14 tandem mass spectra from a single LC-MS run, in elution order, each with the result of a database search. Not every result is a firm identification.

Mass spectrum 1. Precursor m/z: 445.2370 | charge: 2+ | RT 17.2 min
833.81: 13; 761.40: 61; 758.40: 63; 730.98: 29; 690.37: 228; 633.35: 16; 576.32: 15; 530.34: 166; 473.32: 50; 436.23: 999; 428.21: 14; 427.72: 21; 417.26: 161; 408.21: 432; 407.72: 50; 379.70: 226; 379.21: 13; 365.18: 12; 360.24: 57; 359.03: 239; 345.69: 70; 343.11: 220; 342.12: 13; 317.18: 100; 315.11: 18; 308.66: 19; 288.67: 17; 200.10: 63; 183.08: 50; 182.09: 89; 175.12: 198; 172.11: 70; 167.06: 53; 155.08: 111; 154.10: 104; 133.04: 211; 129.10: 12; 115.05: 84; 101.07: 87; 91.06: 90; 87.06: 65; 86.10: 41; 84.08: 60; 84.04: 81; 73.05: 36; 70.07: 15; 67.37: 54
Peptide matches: none found

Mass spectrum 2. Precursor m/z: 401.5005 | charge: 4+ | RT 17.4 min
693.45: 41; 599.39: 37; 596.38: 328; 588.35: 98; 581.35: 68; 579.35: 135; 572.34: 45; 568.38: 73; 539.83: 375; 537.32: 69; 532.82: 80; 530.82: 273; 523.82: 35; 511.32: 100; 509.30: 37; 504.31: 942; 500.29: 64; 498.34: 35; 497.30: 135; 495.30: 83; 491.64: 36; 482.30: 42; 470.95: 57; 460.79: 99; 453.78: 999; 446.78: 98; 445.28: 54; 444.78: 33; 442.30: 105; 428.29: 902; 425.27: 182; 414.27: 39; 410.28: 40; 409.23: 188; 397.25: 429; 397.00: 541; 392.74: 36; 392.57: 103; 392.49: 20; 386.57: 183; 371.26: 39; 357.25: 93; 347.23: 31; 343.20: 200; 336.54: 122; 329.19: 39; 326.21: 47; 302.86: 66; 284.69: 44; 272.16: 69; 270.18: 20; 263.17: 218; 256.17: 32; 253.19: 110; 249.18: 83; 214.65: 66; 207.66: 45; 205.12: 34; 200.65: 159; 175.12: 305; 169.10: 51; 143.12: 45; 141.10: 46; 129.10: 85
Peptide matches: unknown

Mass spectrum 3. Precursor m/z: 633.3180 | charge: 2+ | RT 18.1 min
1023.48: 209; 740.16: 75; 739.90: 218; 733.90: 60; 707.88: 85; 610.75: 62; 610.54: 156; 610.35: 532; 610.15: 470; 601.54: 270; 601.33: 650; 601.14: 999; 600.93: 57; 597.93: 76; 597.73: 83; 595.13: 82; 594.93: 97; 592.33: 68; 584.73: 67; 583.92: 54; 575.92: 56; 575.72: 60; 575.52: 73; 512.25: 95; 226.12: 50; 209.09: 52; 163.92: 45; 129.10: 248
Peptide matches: no reliable match

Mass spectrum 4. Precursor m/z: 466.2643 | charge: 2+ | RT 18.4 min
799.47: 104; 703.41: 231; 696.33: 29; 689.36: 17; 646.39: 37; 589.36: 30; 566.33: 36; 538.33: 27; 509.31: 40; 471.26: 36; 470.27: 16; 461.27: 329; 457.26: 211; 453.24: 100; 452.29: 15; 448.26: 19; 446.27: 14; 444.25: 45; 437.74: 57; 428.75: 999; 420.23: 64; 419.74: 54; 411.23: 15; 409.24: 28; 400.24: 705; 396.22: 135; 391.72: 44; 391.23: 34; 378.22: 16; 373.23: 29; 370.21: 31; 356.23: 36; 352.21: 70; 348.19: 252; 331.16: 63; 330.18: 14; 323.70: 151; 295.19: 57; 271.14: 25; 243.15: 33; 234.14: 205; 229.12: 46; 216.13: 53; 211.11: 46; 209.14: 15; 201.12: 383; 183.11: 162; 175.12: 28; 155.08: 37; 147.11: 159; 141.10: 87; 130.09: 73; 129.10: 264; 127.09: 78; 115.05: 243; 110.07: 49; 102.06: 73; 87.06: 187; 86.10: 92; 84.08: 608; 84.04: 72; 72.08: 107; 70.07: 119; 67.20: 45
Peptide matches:
  EVK[GG]LNSK [highly likely]
Peak annotations: 72.08 [Imm-V], 84.04 [Imm-E-H2O], 84.08 [Imm-K-NH3], 86.10 [Imm-L/I], 87.06 [Imm-N], 102.06 [a1+], 129.10 [y1-H2O+], 130.09 [y1-NH3+], 147.11 [y1+], 201.12 [a2+], 211.11 [b2-H2O+], 216.13 [y2-H2O+], 229.12 [b2+], 234.14 [y2+], 330.18 [y3-H2O+], 331.16 [y3-NH3+], 348.19 [y3+], 352.21 [y5++], 444.25 [y4-NH3+], 453.24 [b3-H2O+], 457.26 [prec-H2O++], 461.27 [y4+], 470.27 [internal K[GG]LN], 471.26 [b3+], 566.33 [b4-H2O+], 703.41 [y5+]

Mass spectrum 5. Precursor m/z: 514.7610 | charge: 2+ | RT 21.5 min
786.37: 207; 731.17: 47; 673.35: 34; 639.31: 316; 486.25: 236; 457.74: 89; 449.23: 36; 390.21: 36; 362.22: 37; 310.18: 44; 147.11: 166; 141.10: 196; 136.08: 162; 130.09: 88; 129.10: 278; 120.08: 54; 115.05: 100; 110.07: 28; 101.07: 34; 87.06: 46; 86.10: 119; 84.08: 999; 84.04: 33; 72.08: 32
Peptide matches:
  K[GG]FSNQYK [highly likely]
Peak annotations: 84.04 [Imm-Q-NH3], 84.08 [Imm-K-NH3], 87.06 [Imm-N], 101.07 [Imm-Q], 120.08 [Imm-F], 129.10 [y1-H2O+], 130.09 [y1-NH3+], 136.08 [Imm-Y], 147.11 [y1+], 310.18 [y2+], 362.22 [a2+], 390.21 [b2+], 639.31 [y5+], 786.37 [y6+]

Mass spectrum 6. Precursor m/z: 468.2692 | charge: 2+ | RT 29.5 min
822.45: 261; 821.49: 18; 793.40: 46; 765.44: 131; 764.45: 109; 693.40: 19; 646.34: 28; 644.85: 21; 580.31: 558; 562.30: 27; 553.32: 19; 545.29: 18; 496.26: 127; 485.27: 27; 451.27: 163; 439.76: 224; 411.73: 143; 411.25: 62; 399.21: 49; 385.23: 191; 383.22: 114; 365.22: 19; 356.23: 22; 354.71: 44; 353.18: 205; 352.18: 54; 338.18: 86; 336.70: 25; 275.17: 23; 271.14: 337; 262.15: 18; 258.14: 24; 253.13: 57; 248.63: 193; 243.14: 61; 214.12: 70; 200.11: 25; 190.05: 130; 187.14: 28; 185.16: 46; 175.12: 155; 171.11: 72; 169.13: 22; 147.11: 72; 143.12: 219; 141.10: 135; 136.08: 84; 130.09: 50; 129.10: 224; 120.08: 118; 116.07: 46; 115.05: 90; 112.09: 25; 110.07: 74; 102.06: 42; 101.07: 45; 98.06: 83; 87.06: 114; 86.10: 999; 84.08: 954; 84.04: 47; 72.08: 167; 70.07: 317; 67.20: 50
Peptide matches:
  NLKEYIR [less likely]
  NLKEYLR [less likely]
Leucine and isoleucine cannot be told apart here.
Peak annotations (top candidate): 84.04 [Imm-E-H2O], 84.08 [Imm-K-NH3], 86.10 [Imm-L/I], 87.06 [a1+], 102.06 [Imm-E], 112.09 [Imm-R-NH3], 136.08 [Imm-Y], 175.12 [y1+], 354.71 [y5++], 356.23 [b3+], 411.25 [y6++], 451.27 [y3+], 485.27 [b4+], 562.30 [y4-H2O+], 580.31 [y4+], 821.49 [y6+]

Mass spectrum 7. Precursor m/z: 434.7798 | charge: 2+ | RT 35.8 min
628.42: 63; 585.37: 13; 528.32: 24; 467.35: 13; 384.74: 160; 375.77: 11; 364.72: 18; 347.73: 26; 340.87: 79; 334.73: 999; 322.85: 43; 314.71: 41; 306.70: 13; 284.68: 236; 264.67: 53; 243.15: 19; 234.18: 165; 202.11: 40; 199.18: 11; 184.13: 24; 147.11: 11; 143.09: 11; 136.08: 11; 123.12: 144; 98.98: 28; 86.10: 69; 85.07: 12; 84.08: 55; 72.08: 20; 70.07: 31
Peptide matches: no reliable match

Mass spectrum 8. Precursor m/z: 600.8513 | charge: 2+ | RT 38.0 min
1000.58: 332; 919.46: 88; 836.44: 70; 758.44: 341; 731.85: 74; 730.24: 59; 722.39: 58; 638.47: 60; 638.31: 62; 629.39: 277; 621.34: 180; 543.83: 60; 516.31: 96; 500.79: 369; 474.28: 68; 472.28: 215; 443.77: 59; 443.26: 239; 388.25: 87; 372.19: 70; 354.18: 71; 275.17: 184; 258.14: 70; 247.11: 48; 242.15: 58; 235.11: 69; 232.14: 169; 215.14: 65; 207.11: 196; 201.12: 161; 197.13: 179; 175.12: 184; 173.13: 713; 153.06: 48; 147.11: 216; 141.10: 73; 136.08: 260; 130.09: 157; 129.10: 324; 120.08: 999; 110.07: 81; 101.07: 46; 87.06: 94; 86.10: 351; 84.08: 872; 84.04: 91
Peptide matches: unidentified

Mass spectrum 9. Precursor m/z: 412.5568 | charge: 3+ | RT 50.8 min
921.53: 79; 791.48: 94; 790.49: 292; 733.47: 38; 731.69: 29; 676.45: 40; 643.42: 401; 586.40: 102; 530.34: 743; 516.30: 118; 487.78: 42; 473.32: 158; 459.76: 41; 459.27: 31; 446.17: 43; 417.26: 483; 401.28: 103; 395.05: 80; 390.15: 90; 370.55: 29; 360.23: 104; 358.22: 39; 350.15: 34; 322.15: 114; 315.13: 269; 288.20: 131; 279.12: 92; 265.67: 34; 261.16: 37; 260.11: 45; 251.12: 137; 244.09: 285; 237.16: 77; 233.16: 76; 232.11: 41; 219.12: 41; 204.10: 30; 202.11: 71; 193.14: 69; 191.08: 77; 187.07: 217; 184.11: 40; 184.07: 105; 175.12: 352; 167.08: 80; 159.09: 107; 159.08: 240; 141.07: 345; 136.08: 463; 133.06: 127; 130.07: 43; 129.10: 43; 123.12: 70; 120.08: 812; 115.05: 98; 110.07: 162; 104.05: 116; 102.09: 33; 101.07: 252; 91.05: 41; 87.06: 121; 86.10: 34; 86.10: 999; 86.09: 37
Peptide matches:
  GFC[Carbamidomethyl]IDILK[GG]R [more likely than not]
Peak annotations: 86.10 [Imm-L/I], 120.08 [Imm-F], 175.12 [y1+], 265.67 [y3++], 417.26 [y2+], 530.34 [y3+], 643.42 [y4+]

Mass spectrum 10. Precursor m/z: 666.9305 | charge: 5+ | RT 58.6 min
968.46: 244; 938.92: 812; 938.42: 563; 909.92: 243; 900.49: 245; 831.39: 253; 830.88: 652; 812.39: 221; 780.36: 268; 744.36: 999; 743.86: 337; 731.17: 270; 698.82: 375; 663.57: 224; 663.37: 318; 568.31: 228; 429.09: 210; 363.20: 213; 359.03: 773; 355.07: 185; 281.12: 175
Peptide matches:
  TIVNPDIK[GG]VVDFGSATYDDEHHSTLVSTR [highly likely]
Peak annotations: 363.20 [y3+], 568.31 [internal PDIK[GG]], 698.82 [y12++], 780.36 [y13++], 830.88 [y14++], 900.49 [y8+], 909.92 [y16++], 938.42 [y17++], 938.92 [y17++ isotope], 968.46 [y25+++]

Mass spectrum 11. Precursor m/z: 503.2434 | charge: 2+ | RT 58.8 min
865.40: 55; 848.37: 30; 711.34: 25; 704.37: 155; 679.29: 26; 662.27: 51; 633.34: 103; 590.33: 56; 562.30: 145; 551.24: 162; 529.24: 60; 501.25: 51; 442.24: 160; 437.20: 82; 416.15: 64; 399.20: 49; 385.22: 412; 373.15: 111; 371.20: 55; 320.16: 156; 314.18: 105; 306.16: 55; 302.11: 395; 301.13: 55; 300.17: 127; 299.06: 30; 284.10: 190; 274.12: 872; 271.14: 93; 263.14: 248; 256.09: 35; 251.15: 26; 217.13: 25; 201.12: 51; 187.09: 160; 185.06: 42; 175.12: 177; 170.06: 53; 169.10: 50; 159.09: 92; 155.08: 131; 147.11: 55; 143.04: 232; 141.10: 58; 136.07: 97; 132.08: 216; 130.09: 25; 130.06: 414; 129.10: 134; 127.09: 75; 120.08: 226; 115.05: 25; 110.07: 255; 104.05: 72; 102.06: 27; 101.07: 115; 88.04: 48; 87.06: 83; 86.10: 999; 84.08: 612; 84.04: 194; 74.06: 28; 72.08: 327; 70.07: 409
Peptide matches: none found

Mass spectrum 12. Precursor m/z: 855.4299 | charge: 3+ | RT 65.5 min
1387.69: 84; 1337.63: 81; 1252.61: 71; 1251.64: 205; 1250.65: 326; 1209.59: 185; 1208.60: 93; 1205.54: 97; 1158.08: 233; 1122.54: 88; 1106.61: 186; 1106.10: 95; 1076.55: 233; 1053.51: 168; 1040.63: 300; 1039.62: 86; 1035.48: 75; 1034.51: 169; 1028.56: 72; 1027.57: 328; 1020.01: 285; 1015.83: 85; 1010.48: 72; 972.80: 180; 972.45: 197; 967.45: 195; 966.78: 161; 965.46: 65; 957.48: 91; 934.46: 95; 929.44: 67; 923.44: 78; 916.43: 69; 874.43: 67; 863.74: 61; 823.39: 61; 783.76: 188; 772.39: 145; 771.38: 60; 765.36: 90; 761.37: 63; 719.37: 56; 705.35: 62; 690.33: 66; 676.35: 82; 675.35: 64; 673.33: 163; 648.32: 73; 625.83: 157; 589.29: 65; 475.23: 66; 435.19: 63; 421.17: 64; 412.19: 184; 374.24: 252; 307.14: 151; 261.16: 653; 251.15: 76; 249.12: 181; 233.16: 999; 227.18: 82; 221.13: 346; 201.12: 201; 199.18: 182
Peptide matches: not identified

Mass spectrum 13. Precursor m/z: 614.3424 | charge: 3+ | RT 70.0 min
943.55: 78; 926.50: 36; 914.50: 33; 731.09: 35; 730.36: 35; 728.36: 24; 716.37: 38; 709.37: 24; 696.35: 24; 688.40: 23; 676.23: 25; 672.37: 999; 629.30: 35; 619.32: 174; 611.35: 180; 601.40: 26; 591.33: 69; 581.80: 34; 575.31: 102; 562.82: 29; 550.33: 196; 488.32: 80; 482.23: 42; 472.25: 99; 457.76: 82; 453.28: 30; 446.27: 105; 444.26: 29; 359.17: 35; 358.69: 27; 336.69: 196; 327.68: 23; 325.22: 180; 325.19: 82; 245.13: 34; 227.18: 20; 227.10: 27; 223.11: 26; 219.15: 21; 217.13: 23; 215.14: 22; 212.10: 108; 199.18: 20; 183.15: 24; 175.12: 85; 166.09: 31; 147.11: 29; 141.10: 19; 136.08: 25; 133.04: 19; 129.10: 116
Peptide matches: unidentified

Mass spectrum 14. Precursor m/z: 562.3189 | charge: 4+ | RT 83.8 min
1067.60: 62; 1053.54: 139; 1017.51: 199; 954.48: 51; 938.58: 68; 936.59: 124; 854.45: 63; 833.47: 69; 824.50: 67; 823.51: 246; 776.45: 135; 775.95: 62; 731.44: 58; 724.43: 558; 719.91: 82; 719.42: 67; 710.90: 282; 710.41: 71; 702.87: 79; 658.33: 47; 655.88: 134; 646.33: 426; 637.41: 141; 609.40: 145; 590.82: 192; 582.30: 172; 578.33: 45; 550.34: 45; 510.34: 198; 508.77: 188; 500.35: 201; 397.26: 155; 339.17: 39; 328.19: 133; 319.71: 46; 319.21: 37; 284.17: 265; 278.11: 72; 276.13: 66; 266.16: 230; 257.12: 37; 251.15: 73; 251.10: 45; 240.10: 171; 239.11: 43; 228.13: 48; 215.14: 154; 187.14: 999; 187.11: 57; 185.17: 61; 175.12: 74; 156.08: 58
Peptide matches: no reliable match

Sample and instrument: Biological source: Mus musculus. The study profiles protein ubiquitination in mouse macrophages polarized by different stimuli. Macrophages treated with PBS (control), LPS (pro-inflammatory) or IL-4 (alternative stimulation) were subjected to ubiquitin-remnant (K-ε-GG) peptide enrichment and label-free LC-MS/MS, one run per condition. Sample conditions: material: macrophages; treatment: interleukin-4; extract: K-ε-GG ubiquitin remnant peptide enrichment. Digestion enzyme: trypsin. Fragmentation was carried out by HCD, with Q Exactive as the instrument.